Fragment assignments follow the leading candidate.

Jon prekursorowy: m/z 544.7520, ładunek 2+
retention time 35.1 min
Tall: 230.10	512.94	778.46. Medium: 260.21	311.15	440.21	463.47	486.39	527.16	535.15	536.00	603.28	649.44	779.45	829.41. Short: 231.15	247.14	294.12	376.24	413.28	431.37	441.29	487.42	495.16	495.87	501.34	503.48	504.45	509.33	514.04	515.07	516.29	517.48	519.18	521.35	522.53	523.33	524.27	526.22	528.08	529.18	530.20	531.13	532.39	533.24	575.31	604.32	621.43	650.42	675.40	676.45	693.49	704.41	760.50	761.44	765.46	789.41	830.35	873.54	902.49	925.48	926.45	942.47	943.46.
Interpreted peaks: 260.21: y2 +IK, 486.39: y4 +PE, 649.44: y5 +Y, 778.46: y6 +E, 925.48: y7 +M[+15.9949], 463.47: y7(2+), 311.15: b2 +YM[+15.9949], 440.21: b3 +E, 603.28: b4 +Y, 829.41: b6 +PE, 942.47: b7 +I, 760.50: y6-18, 575.31: a4, 536.00: prec-18(2+), 441.29: b3 iso1, 487.42: y4 iso1, 604.32: b4 iso1, 650.42: y5 iso1, 779.45: y6 iso1, 830.35: b6 iso1, 926.45: y7 iso1, 943.46: b7 iso1
Call: YM[+15.9949]EYPEIK
Estimated confidence: 99%
Modifications: oxidation on M2
Calculated monoisotopic mass: 1087.4896 Da
Precursor error: -0.1 ppm
Explained intensity: 57%
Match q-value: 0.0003
Precursor neutral mass: 1087.489 Da

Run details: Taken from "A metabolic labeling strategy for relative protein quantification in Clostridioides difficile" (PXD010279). Species sampled: Clostridioides difficile 630. Sample conditions: strain: 630Δerm; material: cells; extract: cytosolic protein fraction; medium: brain heart infusion (BHI) complex medium; time: late exponential phase; internal standard: 15N-labelled cells grown on 15N-CDCM. The protease used was trypsin. Note that the data were acquired on LTQ Orbitrap Velos with CID fragmentation. Fragments were measured at unit resolution, so match them within 0.5 m/z.